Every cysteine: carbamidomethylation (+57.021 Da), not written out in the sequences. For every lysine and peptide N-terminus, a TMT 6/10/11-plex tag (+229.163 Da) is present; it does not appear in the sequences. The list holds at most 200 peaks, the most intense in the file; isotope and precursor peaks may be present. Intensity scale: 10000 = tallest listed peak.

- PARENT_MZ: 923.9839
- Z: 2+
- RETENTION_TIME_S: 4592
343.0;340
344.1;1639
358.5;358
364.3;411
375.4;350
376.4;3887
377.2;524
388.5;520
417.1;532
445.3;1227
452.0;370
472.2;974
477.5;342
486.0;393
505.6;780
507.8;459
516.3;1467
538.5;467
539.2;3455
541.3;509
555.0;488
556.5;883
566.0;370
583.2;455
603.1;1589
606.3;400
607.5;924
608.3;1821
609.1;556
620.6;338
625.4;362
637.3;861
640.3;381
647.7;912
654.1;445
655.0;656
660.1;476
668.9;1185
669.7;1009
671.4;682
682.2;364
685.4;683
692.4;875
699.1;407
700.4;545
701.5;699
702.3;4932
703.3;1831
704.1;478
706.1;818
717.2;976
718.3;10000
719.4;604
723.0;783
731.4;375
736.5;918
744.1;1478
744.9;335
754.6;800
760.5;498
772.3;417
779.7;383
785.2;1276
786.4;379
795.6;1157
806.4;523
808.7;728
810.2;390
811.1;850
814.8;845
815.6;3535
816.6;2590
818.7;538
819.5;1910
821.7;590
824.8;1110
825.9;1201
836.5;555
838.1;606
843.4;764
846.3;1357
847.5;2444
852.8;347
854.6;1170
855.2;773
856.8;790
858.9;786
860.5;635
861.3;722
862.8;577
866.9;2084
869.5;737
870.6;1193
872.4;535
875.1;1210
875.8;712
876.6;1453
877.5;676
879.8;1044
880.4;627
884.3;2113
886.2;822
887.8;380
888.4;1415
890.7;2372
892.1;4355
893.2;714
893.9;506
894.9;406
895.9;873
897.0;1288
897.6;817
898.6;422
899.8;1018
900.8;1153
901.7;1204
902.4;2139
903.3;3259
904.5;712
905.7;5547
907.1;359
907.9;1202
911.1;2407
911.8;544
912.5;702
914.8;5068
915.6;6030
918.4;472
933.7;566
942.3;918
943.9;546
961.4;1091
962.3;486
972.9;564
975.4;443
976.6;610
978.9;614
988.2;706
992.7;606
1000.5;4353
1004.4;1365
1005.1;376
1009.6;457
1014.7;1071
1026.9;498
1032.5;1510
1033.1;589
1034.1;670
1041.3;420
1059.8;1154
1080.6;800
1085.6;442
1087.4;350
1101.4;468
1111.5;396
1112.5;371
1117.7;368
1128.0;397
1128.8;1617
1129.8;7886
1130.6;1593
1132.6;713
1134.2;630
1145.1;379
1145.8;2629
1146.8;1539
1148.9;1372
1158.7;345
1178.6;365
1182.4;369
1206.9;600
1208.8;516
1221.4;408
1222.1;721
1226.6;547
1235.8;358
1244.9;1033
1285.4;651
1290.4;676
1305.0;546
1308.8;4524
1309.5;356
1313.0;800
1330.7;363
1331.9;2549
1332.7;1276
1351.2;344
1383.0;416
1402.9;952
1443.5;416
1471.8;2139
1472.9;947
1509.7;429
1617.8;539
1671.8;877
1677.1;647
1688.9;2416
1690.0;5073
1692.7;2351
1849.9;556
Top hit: NTASDEGGAIYYK [99%]
Modifications: only the fixed ones
Molecular formula: C76[13C]8H129N17[15N]2O27
Theoretical neutral mass: 1845.9514 Da
Share of listed intensity explained: 33%
Bonds covered: 10 of 12
Protein match: Serine/threonine-protein kinase EDR1 (PAPYR_400, A0ABQ8UVL4)
Protein positions: 882-894
Stretches of unproven order: N1-T2
Marked peaks: b5 = 718.3, y8 = 1129.8, parent-H2O^2 = 914.8, y3 or y11^2 = 702.3, b11 = 1308.8, y7 = 1000.5, y1 = 376.4, y4 = 815.6, y2 = 539.2, b10 = 1145.8, y10 = 1331.9, b6 = 847.5, b12 = 1471.8, y8 M+1 = 1130.6, b10 M+1 = 1146.8, b9 = 1032.5, b3 = 516.3, y10 M+1 = 1332.7, b2 = 445.3, b8 = 961.4, b9-H2O = 1014.7, y9 = 1244.9, y11 = 1402.9, b12 M+1 = 1472.9, b5-NH3 = 701.5, b5 M+1 = 719.4, b5-H2O = 700.4, y1 M+1 = 377.2, b8 M+1 = 962.3

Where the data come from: organism=Paratrimastix pyriformis. Recorded for this sample: material: cells; tmt channels: differential centrifugation subcellular fractions (LOPIT). Protease used: trypsin. MS2 spectra: CID, acquired on Orbitrap Fusion. The fragment scans are low resolution (about ±0.5 m/z).